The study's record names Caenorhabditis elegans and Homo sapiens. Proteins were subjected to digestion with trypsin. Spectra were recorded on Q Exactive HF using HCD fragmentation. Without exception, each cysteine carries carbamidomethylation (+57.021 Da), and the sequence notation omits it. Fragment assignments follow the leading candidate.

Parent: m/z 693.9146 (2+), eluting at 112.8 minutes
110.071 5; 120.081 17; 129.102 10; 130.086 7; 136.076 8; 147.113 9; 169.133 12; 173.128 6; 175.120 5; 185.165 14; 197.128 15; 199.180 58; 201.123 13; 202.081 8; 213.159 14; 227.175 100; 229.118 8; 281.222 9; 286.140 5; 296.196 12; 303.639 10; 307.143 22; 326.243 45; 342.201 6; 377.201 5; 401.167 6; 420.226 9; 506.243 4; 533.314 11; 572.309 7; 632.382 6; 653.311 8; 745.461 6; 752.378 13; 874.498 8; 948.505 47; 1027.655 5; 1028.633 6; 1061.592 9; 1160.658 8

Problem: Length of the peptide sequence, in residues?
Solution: 12 residues long.

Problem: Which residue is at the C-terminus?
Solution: The residue is lysine (K).

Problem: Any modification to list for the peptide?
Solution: The answer is no.

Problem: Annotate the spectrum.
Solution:
| m/z | ion |
|---|---|
| 147.113 | y1 +K |
| 377.201 | y3 +TE |
| 506.243 | y4 +E |
| 653.311 | y5 +F |
| 752.378 | y6 +V |
| 948.505 | y8 +PV |
| 1061.592 | y9 +L |
| 1160.658 | y10 +V |
| 227.175 | b2 +IL |
| 326.243 | b3 +V |
| 129.102 | y1-H2O |
| 130.086 | y1-NH3 |
| 572.309 | y10-NH3++ |
| 199.180 | a2 |
| 169.133 | int. PV-CO |
| 185.165 | int. LV-CO |
| 197.128 | int. PV |
| 213.159 | int. LV |
| 296.196 | int. PVV |
| 120.081 | imm. F |

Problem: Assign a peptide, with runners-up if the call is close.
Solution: ILVLPVVFETEK, secure

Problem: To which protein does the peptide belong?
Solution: Mitochondrial import receptor subunit TOM22 homolog (TOMM22, Q9NS69, Homo sapiens), residues 94 to 105.

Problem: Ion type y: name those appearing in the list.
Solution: y1, y3, y4, y5, y6, y8, y9 and y10.

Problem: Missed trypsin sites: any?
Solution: None present.

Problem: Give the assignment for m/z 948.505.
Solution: m/z 948.505 is y8: the last 8 residues (PVVFETEK), charge 1+.